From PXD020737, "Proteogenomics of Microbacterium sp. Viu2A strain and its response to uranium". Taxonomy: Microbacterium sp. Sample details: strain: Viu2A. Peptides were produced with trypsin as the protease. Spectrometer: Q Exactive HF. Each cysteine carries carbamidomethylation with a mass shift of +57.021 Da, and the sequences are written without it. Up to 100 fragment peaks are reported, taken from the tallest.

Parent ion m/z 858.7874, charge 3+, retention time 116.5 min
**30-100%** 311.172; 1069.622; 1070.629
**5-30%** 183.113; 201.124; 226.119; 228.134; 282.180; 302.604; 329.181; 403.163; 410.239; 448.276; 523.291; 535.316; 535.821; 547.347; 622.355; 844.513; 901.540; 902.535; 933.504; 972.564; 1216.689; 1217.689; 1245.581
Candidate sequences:
1. GAVTVTDAQWDTLFPAGPTVVTTVK: probable
Modifications: none; Formula: C117H184N28O37; Precursor mass error: +1.0 ppm; Share of listed intensity explained: 89%; Bond coverage: 10 of 24; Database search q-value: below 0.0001; Protein match: Htaa domain-containing protein (F6W70_11720, A0AAD3X0I5); Residues: 734-758
Explained peaks:
1070.63 → y11 isotope
1069.62 → y11
311.17 → b4-H2O
902.54 → y9 isotope
901.54 → y9
410.24 → b5-H2O
972.56 → y10
226.12 → int PAG
329.18 → b4
201.12 → int VT
183.11 → int VT-H2O
844.51 → y8
547.35 → y5
228.13 → b3
448.28 → y4
1216.69 → y12
535.82 → y11++ isotope
535.32 → y11++
403.16 → int WDT
1245.58 → b12